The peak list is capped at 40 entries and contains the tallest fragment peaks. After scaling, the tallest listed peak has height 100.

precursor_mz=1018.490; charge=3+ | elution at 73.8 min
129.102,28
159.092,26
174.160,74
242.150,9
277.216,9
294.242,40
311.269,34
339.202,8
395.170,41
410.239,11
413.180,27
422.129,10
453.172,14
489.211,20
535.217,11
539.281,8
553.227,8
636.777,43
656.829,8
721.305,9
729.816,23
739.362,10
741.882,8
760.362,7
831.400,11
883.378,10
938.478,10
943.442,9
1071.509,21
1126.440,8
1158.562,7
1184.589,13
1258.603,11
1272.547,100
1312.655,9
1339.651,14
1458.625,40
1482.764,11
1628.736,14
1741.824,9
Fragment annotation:
1272.547,y11
636.777,y11^2
1458.625,y12
129.102,y1-H2O
159.092,imm. W
729.816,y12^2
1071.509,b11
1628.736,y14
1184.589,b12
1482.764,b15
410.239,b5
831.400,y7
739.362,b8
1312.655,b13
943.442,b10
721.305,y12-NH3^2
242.150,int. QI
1741.824,y15
339.202,b4
539.281,b6
760.362,y6
Top hit: LGPAAEAEGFQIQLGIWPNDDAHFEAEK
Chance of being right: 0.99
Mods: none
Elemental formula: C138H201N35O44
Share of listed intensity explained: 54%
Protein match: Glucan 1,3-beta-glucosidase BGL2 (BGL2, Q5AMT2)
Protein's organism: Candida albicans
Measured neutral mass: 3052.448 Da
Order not shown by the fragments: L1-A4, A7-E8, G9-F10, P18-D21, H23-K28

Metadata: Source organism: Candida albicans. Biofilm EVs (20 µg protein) lysed in SDS with sonication, TCA precipitated, SP3 bead cleanup, DTT/IAA, Trypsin/Lys-C digestion; nanoLC (PepMap C18) coupled to Q Exactive, data-dependent MS/MS, Mascot search against Swiss-Prot Fungi. Conditions of this sample: strain: SC5314; material: biofilm-derived extracellular vesicles; medium: RPMI 1640 with HEPES; time: 48 h biofilm growth. Protease: trypsin. Analysis was carried out on Q Exactive HF.